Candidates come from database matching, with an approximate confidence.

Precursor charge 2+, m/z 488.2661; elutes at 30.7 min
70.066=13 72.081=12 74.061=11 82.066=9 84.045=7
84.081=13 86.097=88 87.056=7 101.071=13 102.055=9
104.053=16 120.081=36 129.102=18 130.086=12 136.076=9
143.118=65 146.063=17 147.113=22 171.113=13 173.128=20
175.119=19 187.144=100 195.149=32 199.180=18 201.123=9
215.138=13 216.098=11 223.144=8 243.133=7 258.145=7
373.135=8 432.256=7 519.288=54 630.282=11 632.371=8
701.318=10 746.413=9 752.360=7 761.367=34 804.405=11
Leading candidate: AGTNISSGLR, probability 99%
PTMs: none; Calculated mass: 974.5145 Da; Matched intensity: 28%; Bond coverage: 5 of 9; From protein: Adenylyl cyclase-associated protein (PLOB_00029836, A0ABN8NUV2); Residues: 258-267
Labelled peaks: immonium L/I (86.10), y5 (519.29), y1 (175.12), a2 (101.07), immonium T (74.06), y7 (746.41), y6 (632.37), internal-SGL (258.15), y4 (432.26), immonium N (87.06)

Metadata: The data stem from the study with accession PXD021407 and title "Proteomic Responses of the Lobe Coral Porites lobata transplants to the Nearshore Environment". The sample was taken from Porites lobata. Sample details: material: coral fragment; extract: host S9 post-mitochondrial protein fraction, tryptic digest. The proteins underwent trypsin digestion. The spectra come from Q Exactive, and fragmentation was by HCD.